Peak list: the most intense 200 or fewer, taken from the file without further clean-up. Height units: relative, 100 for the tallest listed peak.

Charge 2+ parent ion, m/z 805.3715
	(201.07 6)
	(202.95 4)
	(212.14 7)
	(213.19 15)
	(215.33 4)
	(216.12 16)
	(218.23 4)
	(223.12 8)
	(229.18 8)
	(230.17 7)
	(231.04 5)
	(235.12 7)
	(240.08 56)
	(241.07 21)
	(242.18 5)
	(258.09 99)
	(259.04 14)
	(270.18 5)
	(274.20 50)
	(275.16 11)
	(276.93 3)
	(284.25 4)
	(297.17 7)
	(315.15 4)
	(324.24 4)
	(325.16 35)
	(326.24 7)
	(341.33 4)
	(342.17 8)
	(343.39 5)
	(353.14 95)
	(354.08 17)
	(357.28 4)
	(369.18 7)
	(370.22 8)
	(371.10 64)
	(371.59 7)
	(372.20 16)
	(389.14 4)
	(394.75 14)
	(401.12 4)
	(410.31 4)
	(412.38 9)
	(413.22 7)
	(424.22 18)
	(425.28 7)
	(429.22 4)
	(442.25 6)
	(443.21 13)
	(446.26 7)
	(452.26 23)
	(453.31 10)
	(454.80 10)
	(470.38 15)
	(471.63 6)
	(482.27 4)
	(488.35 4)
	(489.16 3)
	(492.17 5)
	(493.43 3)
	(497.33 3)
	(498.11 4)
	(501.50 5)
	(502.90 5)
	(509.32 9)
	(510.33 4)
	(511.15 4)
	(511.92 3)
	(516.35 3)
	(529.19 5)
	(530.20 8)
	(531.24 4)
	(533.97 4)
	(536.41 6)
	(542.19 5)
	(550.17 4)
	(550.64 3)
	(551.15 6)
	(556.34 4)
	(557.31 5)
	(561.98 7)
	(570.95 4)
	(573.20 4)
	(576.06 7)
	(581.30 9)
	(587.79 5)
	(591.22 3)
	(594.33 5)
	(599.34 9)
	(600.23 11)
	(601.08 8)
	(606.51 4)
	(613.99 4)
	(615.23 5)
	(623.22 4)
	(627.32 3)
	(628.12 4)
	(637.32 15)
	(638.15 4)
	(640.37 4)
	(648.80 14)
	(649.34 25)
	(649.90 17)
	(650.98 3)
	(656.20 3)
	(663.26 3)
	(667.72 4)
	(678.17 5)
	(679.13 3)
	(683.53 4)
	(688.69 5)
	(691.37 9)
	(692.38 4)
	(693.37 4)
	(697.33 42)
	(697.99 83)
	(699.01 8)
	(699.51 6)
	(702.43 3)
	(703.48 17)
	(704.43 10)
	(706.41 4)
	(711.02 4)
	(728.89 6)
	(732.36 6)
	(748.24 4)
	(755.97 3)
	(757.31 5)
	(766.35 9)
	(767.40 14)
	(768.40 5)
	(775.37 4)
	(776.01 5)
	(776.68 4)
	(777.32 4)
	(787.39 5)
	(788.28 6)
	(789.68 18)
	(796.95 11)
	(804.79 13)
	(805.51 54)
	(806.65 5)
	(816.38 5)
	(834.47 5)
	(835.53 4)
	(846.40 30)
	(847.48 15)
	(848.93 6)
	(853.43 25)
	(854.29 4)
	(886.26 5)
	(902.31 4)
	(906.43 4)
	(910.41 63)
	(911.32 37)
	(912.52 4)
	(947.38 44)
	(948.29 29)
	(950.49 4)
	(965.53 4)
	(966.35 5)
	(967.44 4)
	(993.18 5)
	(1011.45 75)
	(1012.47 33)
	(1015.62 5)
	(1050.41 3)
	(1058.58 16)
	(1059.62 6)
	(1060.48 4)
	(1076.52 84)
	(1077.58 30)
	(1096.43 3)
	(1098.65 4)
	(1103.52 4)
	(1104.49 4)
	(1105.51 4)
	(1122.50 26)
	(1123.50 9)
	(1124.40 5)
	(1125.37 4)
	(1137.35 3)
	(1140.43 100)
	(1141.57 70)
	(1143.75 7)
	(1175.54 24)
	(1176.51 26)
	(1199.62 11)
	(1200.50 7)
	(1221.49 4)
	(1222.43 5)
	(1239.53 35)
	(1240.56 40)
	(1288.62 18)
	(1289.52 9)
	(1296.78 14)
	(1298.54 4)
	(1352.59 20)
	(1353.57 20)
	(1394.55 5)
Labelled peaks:
- y2 +VR, 274.20
- y3 +D, 389.14
- y5 +TM(ox), 637.32
- y6 +E, 766.35
- y7 +S, 853.43
- y8 +G, 910.41
- y9 +T, 1011.45
- y10 +E, 1140.43
- y11 +V, 1239.53
- y12 +L, 1352.59
- b2 +EQ, 258.09
- b3 +L, 371.10
- b4 +V, 470.38
- b5 +E, 599.34
- b7 +TG, 757.31
- y10-H2O, 1122.50
- b2-H2O, 240.08
- b3-H2O, 353.14
- b4-H2O, 452.26
- b5-H2O, 581.30
- a4, 442.25
- y5 isotope, 638.15
- y7 isotope, 854.29
- y8 isotope, 911.32
- y9 isotope, 1012.47
- y10 isotope, 1141.57
- y12 isotope, 1353.57
Candidate peptides:
* EQLVETGSETM(ox)DVR | 99%
Modified residues: oxidation on M11 | Calculated monoisotopic mass: 1608.7301 Da | Error: -1.0 ppm | Cleavages seen: 10 of 13 | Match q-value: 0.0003 | Source protein: T-complex protein 1 subunit theta (CCT8, Q94K05) | Location: 144-157 | Neutral mass: 1608.728 Da | Cleavage: one end was not made by the enzyme

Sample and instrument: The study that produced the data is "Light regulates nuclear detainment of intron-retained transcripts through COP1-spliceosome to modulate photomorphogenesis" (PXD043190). This one is from Arabidopsis thaliana. Recorded for this sample: genotype: DCS5 overexpression (YFP tag); treatment: immunoprecipitation bait DCS5 (YFP tag). Cleavage enzyme: trypsin. MS/MS on Orbitrap Fusion, fragmentation by HCD. Expect fragment mass errors of up to 0.5 m/z.